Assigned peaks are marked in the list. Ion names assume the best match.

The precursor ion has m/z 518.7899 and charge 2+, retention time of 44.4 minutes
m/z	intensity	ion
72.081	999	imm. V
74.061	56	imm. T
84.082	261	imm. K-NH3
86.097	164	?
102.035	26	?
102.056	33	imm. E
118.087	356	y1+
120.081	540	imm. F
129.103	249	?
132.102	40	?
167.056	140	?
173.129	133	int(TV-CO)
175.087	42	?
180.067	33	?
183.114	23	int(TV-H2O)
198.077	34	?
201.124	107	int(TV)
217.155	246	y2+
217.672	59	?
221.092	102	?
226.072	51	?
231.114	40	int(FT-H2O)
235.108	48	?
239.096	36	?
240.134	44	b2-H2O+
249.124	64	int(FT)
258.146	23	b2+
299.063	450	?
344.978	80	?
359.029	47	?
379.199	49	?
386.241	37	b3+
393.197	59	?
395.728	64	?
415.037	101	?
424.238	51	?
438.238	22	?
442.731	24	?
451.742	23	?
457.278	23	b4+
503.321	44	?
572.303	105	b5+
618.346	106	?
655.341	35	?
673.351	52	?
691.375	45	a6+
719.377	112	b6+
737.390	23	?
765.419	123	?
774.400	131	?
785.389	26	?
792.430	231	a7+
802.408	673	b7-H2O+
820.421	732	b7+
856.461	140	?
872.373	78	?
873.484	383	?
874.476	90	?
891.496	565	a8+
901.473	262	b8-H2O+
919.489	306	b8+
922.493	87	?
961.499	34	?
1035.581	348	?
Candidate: KEKADFTVV
Probability correct: 0.99
Chemical formula: C47H77N11O15 | Calculated monoisotopic mass: 1035.5601 Da | Bonds covered: 7 of 8 | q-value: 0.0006 | Protein match: DNA ligase 3 (LIG3, P49916) | Observed mass: 1035.565 Da

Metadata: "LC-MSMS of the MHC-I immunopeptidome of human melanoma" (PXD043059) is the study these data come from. Sample from Homo sapiens. Sample details: extract: MHC class I immunoprecipitated peptides. The peptides were measured without protease digestion. What were the spectra measured on? orbitrap.